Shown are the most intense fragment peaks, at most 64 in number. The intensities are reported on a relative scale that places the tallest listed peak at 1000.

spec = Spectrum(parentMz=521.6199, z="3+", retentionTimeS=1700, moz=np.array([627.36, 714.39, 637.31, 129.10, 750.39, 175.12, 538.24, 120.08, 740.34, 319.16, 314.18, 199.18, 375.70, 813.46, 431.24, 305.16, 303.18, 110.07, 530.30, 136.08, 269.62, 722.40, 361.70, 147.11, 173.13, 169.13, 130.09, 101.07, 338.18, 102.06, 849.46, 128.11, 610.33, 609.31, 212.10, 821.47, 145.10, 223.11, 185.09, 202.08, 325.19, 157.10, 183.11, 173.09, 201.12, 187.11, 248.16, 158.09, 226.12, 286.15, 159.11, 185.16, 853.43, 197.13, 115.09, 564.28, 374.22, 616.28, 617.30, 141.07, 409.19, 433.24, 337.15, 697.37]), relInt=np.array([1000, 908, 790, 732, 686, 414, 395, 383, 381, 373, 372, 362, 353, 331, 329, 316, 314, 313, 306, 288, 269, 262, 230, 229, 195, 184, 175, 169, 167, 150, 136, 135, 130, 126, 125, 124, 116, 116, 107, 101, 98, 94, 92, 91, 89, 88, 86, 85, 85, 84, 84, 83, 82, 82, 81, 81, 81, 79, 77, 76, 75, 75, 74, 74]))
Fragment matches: 175.12 y1 +R, 303.18 y2 +Q, 431.24 y3 +Q, 530.30 y4 +V, 627.36 y5 +P, 314.18 y5++, 714.39 y6 +S, 813.46 y7 +V, 409.19 b3 +HRD, 538.24 b4 +E, 269.62 b4++, 637.31 b5 +V, 319.16 b5++, 750.39 b6 +L, 375.70 b6++, 849.46 b7 +V, 158.09 y1-NH3, 286.15 y2-NH3, 610.33 y5-NH3, 697.37 y6-NH3, 609.31 a5, 722.40 a6, 821.47 a7, 157.10 internal SP-CO, 159.11 internal VS-CO, 169.13 internal PV-CO, 185.09 internal SP, 187.11 internal VS, 197.13 internal PV, 325.19 internal PVQ, 101.07 imm. Q, 102.06 imm. E, 110.07 imm. H
What it could be:
1. HRDEVLVSPVQQR (confidence 0.99)
Mods: none | Mass error: +3.4 ppm | Matched intensity: 64% | Bonds covered: 10 of 12 | Protein: Boundary element associated factor (BEAF-32, Q94513) | Residues: 57-69 | Taxon: Drosophila melanogaster | Measured neutral mass: 1561.838 Da | Stretches of unproven order: H1-D3

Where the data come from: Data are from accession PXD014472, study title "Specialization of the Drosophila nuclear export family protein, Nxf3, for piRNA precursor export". Sample from Drosophila melanogaster. Sample details: strain: w1118; material: ovary; genotype: wild type (control); time: 3-5 days old; treatment: Nxf3 immunoprecipitation; extract: anti-Nxf3 immunoprecipitate, on-bead trypsin digest. Peptides were produced with trypsin as the protease. Spectra were recorded on Q Exactive HF using HCD fragmentation.